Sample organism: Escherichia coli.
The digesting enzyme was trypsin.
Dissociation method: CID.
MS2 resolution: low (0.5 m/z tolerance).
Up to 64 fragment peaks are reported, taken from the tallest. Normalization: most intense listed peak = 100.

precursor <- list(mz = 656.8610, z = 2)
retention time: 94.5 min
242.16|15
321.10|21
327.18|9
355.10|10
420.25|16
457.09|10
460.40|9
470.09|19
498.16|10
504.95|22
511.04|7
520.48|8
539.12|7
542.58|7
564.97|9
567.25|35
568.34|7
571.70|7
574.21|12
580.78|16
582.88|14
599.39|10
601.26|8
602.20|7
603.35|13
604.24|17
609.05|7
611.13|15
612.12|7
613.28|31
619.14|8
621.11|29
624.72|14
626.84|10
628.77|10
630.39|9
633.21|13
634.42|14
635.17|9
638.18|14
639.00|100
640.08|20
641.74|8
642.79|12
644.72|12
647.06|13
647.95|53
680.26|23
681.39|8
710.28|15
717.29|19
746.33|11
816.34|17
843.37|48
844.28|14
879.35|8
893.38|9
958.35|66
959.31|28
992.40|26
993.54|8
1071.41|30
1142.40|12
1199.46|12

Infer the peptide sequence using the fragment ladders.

A neutral mass of 1311.707 Da follows from the precursor at m/z 656.8610 with charge 2+.

y series, reading in from the C-terminus, initial value water plus a proton (19.018):
y 321.10: +302.08 = unidentified residues
y 420.25: +99.15 = V
y 567.25: +147.00 = F
y 680.26: +113.01 = L/I
y 843.37: +163.11 = Y
y 958.35: +114.98 = D
y 1071.41: +113.06 = L/I
y 1142.40: +70.99 = A
y 1199.46: +57.06 = G
Delta mass, final y ion to intact peptide (MH+): 113.25 = L/I

b ladder from the N-terminus, baseline proton = 1.007:
b 242.16: +241.15 = maybe K/Q + L/I; order not shown
b 355.10: +112.94 = L/I
b 470.09: +114.99 = D
b 633.21: +163.12 = Y
b 746.33: +113.12 = L/I
b 893.38: +147.05 = F
b 992.40: +99.02 = V
Remaining mass between the last b ion and MH+ - H2O: 302.30 = unidentified residues

What the steps support is LGALDYLFV<302.08>; they leave the rest open. Any L could be I.

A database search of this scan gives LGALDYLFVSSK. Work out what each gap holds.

Gap 302.08 -> SSK (302.159)
The whole peptide comes to 1311.707 Da, against 1311.707 measured.

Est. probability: 99%
Ions assigned: b_3 = 242.16 | y_3 = 321.10 | a_4 = 327.18 | b_4 = 355.10 | y_4 = 420.25 | b_5 = 470.09 | y_5 = 567.25 | y_5 isotope = 568.34 | y_10^2 = 571.70 | b_6 = 633.21 | parent-H2O^2 = 647.95 | y_6 = 680.26 | y_6 isotope = 681.39 | b_7 = 746.33 | y_7 = 843.37 | y_7 isotope = 844.28 | b_8 = 893.38 | y_8 = 958.35 | y_8 isotope = 959.31 | b_9 = 992.40 | b_9 isotope = 993.54 | y_9 = 1071.41 | y_10 = 1142.40 | y_11 = 1199.46